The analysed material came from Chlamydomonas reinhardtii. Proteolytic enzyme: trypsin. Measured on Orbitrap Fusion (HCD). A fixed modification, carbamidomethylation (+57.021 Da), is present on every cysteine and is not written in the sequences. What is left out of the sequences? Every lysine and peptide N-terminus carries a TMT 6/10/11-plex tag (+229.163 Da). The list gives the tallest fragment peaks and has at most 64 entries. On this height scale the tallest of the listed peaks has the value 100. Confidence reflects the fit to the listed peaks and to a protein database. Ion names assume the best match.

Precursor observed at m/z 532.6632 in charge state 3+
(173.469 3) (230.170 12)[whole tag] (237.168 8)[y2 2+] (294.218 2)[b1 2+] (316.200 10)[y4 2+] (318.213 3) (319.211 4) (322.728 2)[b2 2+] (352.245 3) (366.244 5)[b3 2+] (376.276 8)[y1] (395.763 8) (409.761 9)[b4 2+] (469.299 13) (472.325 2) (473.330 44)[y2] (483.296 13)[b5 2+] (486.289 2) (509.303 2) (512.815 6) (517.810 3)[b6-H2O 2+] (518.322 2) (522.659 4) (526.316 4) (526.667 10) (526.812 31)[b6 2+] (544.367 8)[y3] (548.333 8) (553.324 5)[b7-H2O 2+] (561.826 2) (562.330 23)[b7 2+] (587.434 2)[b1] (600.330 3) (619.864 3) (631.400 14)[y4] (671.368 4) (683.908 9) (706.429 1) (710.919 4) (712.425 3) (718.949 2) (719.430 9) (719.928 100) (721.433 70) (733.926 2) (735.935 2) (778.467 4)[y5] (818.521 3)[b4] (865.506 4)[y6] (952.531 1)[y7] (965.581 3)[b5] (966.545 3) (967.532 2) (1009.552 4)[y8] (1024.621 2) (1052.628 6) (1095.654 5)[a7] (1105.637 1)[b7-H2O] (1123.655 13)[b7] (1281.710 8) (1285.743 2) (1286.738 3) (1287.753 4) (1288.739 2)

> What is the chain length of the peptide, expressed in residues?
9 residues long.

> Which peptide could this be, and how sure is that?
KGSSFSAPK
Confidence in the match: 0.99

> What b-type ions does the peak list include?
b1, b2, b3, b4, b5, b6 and b7.